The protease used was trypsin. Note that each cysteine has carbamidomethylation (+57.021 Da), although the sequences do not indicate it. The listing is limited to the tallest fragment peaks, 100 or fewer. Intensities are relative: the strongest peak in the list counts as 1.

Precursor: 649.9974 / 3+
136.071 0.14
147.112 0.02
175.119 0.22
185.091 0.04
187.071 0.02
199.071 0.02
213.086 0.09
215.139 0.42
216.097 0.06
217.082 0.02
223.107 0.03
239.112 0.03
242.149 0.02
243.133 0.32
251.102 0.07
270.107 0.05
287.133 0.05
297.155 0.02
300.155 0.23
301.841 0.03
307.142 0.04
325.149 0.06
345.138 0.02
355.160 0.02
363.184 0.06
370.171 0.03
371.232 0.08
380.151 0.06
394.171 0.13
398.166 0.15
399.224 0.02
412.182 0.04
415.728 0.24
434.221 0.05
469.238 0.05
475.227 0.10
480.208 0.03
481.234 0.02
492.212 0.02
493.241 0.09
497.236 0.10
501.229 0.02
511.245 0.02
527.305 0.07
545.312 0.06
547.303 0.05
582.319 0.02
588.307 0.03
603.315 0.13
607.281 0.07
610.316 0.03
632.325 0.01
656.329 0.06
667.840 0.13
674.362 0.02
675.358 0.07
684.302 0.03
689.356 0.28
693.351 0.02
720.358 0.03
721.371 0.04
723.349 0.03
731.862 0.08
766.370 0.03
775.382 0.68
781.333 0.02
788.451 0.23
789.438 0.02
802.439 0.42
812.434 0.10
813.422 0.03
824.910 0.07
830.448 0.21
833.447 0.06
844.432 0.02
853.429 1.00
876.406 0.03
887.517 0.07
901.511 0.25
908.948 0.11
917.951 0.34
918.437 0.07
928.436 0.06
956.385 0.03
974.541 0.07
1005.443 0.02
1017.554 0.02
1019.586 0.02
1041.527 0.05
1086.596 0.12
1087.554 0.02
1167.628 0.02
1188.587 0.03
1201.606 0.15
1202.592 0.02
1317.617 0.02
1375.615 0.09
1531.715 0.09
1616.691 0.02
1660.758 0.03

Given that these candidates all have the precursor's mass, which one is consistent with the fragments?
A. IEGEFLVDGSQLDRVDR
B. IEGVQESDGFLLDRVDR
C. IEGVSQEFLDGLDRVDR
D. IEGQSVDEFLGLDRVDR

Answer: C, IEGVSQEFLDGLDRVDR. Looking at matched b and y ions, we get 8 for A, 11 for B, 14 for C and 12 for D.

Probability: 99%
Annotated peaks: 175.119 -> y1+; 187.071 -> internal EG; 215.139 -> a2+; 216.097 -> internal SQ; 243.133 -> b2+; 300.155 -> b3+; 345.138 -> internal SQE; 371.232 -> a4+; 399.224 -> b4+; 415.728 -> y7++; 492.212 -> internal SQEF; 527.305 -> y4-H2O+; 545.312 -> y4+; 603.315 -> y10++; 667.840 -> y11++; 723.349 -> y12-NH3++; 731.862 -> y12++; 766.370 -> y13-H2O++; 775.382 -> y13++; 812.434 -> y7-H2O+; 813.422 -> y7-NH3+; 824.910 -> y14++; 830.448 -> y7+; 844.432 -> y15-H2O++; 853.429 -> y15++; 908.948 -> y16-H2O++; 917.951 -> y16++; 928.436 -> y8-NH3+; 1041.527 -> y9-NH3+; 1188.587 -> y10-NH3+